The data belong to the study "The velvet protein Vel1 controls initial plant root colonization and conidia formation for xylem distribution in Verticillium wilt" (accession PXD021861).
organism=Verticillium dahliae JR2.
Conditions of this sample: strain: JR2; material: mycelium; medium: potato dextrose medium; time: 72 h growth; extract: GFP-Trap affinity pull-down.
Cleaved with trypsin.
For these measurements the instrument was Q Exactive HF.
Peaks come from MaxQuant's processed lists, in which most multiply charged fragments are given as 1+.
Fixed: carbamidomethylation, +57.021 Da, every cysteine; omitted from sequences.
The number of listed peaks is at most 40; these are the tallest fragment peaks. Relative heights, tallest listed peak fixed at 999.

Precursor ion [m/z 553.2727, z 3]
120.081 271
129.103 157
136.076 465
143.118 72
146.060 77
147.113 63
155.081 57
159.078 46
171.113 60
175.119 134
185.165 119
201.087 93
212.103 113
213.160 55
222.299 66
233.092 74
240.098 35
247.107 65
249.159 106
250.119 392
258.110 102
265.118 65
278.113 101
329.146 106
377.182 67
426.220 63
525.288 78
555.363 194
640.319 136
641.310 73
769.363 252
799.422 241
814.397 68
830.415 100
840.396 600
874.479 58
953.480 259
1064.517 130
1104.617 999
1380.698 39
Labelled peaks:
m/z 175.119: y1
m/z 426.220: y3
m/z 525.288: y4
m/z 640.319: y5
m/z 769.363: y6
m/z 840.396: y7
m/z 953.480: y8
m/z 641.310: y11 2+
m/z 1380.698: y12
m/z 278.113: b2
m/z 377.182: b3
m/z 1064.517: y9-NH3
m/z 250.119: a2
m/z 143.118: int. VA-CO
m/z 171.113: int. VA
m/z 201.087: int. AE
m/z 240.098: int. EQ-H2O
m/z 258.110: int. EQ
m/z 329.146: int. AEQ
m/z 136.076: imm Y
Assignment: NYVAEQIAEDVNHR (0.90)
Calculated monoisotopic mass: 1656.7856 Da
Bond coverage: 9 of 13
Protein match: ABC transporter domain-containing protein (BJF96_g5344, A0A2J8C330)
Residues: 401-414
Precursor neutral mass: 1656.796 Da